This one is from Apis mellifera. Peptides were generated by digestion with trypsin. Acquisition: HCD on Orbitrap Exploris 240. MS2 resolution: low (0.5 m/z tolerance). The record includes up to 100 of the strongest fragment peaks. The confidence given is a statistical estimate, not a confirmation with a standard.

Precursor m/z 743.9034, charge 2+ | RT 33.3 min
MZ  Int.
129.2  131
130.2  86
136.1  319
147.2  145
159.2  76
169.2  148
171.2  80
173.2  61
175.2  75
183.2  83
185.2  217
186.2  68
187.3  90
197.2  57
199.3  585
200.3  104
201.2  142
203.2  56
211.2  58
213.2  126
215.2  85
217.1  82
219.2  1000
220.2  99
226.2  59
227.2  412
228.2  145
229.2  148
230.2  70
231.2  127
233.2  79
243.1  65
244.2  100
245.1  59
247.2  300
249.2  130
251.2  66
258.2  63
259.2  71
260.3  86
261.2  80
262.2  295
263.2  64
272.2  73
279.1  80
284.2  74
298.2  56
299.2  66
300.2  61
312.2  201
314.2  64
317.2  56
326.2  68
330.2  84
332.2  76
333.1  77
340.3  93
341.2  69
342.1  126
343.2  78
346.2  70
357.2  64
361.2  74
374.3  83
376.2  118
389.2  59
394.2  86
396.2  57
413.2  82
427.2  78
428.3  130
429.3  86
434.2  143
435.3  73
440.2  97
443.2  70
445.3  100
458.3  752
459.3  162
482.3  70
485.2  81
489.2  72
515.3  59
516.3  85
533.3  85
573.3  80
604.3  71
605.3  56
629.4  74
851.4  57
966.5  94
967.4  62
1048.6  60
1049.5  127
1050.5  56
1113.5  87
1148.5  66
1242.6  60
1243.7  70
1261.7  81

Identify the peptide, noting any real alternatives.
LILVDDDVAVTGEK
Match probability: 0.99

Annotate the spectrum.
129.2: y1-18, 147.2: y1, 199.3: a2, 227.2: b2, 258.2: y2-18, 259.2: y2-17, 312.2: a3, 333.1: y3, 340.3: b3, 434.2: y4, 458.3: y9-18(2+), 515.3: y5-18, 533.3: y5, 604.3: y6, 1048.6: y10, 1242.6: y12-18, 1243.7: y12-17

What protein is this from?
Large ribosomal subunit protein P1 (406120, A0A7M6USA7), residues 14 to 27.

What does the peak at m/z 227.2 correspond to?
At m/z 227.2: b2, corresponding to the first 2 residues (LI), charge 1+.

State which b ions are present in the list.
b2 and b3.